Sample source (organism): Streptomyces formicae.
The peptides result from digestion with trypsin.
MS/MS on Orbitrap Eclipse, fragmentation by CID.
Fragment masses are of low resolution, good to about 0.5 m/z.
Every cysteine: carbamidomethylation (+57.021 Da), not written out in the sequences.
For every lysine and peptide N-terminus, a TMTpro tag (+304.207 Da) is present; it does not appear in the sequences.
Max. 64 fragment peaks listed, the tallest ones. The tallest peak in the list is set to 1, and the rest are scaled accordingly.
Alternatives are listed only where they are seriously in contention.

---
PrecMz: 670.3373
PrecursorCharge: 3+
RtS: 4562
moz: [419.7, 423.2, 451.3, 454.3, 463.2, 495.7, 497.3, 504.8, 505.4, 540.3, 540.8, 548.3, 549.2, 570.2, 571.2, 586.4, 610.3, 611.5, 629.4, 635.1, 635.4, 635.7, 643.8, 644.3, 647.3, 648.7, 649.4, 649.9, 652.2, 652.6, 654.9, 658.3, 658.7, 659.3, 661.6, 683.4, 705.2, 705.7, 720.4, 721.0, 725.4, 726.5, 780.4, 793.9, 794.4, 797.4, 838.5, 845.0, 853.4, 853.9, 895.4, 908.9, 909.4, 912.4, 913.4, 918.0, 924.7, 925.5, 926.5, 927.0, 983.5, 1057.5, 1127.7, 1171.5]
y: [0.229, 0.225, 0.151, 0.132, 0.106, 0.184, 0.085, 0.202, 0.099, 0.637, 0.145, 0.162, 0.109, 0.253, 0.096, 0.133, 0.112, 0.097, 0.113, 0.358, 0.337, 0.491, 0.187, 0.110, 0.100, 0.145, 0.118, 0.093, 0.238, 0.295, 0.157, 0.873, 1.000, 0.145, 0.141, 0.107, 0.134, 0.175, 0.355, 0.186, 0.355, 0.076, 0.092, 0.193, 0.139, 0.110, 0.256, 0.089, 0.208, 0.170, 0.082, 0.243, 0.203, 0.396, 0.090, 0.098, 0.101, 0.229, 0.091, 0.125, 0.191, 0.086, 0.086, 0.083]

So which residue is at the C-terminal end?
Arginine, i.e. R.

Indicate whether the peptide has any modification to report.
Yes, report oxidation on M12.

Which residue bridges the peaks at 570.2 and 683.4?
Gap: 113.2 | Match: leucine or isoleucine (L/I) | Residue mass: 113.1

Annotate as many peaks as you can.
- 423.2: y3 +TFR
- 570.2: y4 +M(+15.99)
- 683.4: y5 +I
- 797.4: y6 +N
- 912.4: y7 +D
- 983.5: y8 +A
- 1171.5: y10 +ST
- 586.4: y10²⁺
- 725.4: b4
- 838.5: b5 +L
- 925.5: b6 +S
- 720.4: b11²⁺
- 793.9: b12²⁺ +M(+15.99)
- 918.0: b14²⁺ +TF
- 780.4: y6-NH3
- 540.3: b8-H2O²⁺
- 571.2: y4 13C
- 726.5: b4 13C
- 913.4: y7 13C
- 926.5: b6 13C

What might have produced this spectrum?
YADALSTADNIM(+15.99)TFR [0.99]

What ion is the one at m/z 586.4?
The identity of the m/z 586.4 peak is y10²⁺: the last 10 residues (STADNIMTFR), charge 2+.

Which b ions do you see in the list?
b4, b5, b6, b11, b12 and b14.

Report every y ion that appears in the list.
y3, y4, y5, y6, y7, y8 and y10.

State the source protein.
Glutamine synthetase type I (KY5_2234c, A0A291Q6M2), residues 246 to 260; it is shared, with other genes numbering 1.